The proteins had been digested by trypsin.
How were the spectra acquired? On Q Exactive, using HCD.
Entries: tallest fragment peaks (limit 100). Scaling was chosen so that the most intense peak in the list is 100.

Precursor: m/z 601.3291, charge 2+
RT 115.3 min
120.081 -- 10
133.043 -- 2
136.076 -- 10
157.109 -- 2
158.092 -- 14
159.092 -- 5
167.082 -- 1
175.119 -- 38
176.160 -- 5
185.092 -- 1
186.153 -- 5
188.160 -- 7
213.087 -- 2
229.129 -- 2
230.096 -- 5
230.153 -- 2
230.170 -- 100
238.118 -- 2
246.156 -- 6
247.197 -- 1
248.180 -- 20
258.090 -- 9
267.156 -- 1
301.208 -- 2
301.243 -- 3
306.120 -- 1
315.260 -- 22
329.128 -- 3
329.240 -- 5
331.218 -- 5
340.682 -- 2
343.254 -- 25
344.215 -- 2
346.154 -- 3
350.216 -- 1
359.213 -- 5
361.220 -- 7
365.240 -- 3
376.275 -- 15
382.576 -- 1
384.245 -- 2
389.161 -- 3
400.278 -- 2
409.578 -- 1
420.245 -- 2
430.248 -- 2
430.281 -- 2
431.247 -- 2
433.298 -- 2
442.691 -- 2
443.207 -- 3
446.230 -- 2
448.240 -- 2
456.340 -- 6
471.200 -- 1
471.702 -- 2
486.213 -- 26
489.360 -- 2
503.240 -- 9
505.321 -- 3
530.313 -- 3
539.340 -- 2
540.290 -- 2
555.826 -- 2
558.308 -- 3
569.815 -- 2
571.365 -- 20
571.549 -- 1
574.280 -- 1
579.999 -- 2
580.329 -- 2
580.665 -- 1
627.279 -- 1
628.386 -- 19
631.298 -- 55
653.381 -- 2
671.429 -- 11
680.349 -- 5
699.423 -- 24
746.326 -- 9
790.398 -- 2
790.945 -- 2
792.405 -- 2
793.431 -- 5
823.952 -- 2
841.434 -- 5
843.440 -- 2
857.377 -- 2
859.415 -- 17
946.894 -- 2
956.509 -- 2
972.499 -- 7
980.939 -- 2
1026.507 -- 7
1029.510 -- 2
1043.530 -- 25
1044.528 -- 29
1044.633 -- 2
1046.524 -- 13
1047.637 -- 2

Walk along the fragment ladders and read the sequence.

The neutral mass calculated from the precursor m/z 601.3291 and charge 2+ is 1200.644 Da.

y series, reading in from the C-terminus, initial value water plus a proton (19.018):
y1 175.119: +156.101 = R
y2 246.156: +71.037 = A
y4 503.240: +257.084 = a gap, perhaps C(+57.02) + P, or E + Q
y5 574.280: +71.040 = A
y6 631.298: +57.018 = G
y7 746.326: +115.028 = D
y8 859.415: +113.089 = L/I
MH+ minus the last y ion: 342.24 = L/I with the terminal +229.16

b series, read from the N-terminus, starting from a proton (1.007):
b1 343.254: +342.247 = L/I with the terminal +229.16
b2 456.340: +113.086 = L/I
b3 571.365: +115.025 = D
b4 628.386: +57.021 = G
b5 699.423: +71.037 = A
b7 956.509: +257.086 = a gap, perhaps C(+57.02) + P, or E + Q
From the final b ion to the whole peptide (MH+ minus water): 227.13 = a gap, perhaps A + R, or L/I + N, or Q + V

So far the sequence reads [+229.1629]-LLDGA[257.086]AR, with masses in place of the unread parts. Read L as L or I.

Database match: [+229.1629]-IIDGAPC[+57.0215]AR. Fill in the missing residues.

PC[+57.0215] accounts for the 257.086 gap (calc. 257.083).
Whole peptide: calculated 1200.649 Da, measured 1200.644.

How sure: high, 99%
Assigned peaks:
mz,ion
175.119,y1
246.156,y2
503.240,y4
574.280,y5
631.298,y6
746.326,y7
859.415,y8
343.254,b1
456.340,b2
571.365,b3
628.386,b4
699.423,b5
956.509,b7
157.109,y1-H2O
158.092,y1-NH3
229.129,y2-NH3
389.161,y3-NH3
486.213,y4-NH3
315.260,a1
671.429,a5
230.096,PC[+57.0215]-CO internal
258.090,PC[+57.0215] internal
329.128,APC[+57.0215] internal
133.043,imm(C(cam))
230.170,tag ion